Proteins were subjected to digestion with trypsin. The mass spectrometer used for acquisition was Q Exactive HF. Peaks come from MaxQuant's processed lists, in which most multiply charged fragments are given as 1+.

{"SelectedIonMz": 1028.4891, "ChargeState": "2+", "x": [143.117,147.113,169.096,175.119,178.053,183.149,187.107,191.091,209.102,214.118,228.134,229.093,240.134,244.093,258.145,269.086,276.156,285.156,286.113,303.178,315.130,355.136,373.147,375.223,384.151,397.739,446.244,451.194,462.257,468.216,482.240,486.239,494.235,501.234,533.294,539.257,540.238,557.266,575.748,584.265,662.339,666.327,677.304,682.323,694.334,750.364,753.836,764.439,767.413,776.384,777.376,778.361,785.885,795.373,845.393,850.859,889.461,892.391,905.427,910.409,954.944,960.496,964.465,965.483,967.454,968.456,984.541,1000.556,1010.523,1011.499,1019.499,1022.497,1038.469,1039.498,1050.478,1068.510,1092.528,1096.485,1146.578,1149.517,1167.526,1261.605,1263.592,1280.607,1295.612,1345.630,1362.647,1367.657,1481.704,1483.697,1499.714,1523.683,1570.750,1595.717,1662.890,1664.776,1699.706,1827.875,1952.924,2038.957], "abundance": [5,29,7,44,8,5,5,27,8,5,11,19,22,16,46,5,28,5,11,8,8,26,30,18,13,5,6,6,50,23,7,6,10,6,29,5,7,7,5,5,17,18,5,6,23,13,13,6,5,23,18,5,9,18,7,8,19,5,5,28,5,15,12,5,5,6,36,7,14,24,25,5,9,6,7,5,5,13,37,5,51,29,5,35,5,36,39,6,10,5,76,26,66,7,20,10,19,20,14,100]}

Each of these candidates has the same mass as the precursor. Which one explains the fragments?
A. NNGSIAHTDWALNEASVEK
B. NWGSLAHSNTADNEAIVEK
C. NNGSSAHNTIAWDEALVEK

Candidate A, NNGSIAHTDWALNEASVEK. Count of matched b and y ions: 30 for A, 4 for B and 7 for C.

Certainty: confident
Labelled peaks:
y1 147.113
y2 276.156
y3 375.223
y4 462.257
y5 533.294
y6 662.339
y7 776.384
y8 889.461
y9 960.496
y10 1146.578
y11 1261.605
y12 1362.647
y13 1499.714
y13++ 750.364
y14 1570.750
y14++ 785.885
y17 1827.875
b2 229.093
b3 286.113
b4 373.147
b5 486.239
b6 557.266
b7 694.334
b8 795.373
b9 910.409
b10 1096.485
b11 1167.526
b11++ 584.265
b12 1280.607
b14 1523.683
y2-H2O 258.145
y12-NH3 1345.630
y13-H2O 1481.704
y17-H2O++ 905.427
b3-NH3 269.086
b4-H2O 355.136
b5-H2O 468.216
b6-H2O 539.257
b6-NH3 540.238
b7-NH3 677.304
b8-H2O 777.376
b8-NH3 778.361
b9-H2O 892.391
b11-H2O 1149.517
b11-NH3++ 575.748
b12-NH3 1263.592
b14-NH3++ 753.836
p-H2O++ 1019.499
internal SV-H2O 169.096
internal SV 187.107
internal AH 209.102
internal LN 228.134
internal NE 244.093
internal NEA 315.130